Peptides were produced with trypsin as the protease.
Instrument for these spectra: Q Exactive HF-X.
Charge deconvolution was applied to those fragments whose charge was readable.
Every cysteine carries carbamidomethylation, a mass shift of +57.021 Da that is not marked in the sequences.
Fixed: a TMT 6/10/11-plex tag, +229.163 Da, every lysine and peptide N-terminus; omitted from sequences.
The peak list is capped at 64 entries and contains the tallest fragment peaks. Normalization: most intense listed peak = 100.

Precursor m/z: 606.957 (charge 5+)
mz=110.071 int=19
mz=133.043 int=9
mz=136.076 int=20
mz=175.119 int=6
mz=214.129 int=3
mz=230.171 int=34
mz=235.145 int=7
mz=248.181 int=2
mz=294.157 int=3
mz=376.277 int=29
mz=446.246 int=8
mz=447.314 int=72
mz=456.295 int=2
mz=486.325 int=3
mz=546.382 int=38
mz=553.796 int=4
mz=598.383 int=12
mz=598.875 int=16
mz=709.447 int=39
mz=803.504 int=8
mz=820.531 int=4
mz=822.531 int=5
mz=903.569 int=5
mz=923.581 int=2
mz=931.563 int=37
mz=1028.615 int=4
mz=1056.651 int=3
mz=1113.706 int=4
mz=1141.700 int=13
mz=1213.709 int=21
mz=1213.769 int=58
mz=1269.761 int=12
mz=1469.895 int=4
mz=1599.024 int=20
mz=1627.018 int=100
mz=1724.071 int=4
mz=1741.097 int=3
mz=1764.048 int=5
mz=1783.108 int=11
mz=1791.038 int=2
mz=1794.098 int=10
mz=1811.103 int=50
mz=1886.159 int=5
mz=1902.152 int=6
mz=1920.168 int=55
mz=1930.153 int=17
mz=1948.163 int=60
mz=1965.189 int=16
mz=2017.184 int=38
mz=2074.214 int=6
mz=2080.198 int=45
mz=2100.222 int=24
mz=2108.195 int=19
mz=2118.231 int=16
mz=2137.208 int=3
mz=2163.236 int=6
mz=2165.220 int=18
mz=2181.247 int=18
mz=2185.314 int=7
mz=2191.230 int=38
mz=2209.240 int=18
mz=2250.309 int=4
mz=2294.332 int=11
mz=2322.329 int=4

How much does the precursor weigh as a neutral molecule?
3029.749 Da, found by subtracting 1.00728 from the m/z and multiplying the difference by 5.

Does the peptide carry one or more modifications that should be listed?
Modifications to report: none.

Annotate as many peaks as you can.
mz,ion
376.277,y1
447.314,y2
546.382,y3
709.447,y4
822.531,y5
923.581,y6
2100.222,y14
446.246,b2
803.504,b3
931.563,b4
1028.615,b5
1141.700,b6
1269.761,b7
1627.018,b8
1724.071,b9
1811.103,b10
1948.163,b11
2108.195,b12
2209.240,b13
2322.329,b14
1930.153,b11-H2O
2191.230,b13-H2O
903.569,a4
1113.706,a6
1599.024,a8
1783.108,a10
1920.168,a11
2080.198,a12
2181.247,a13
2294.332,a14
486.325,internal KQ
110.071,Imm-H
133.043,Imm-C(cam)
136.076,Imm-Y
230.171,whole tag

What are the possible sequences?
TDKQPLQKPSHCTIYVAK
Chance of being right: 99%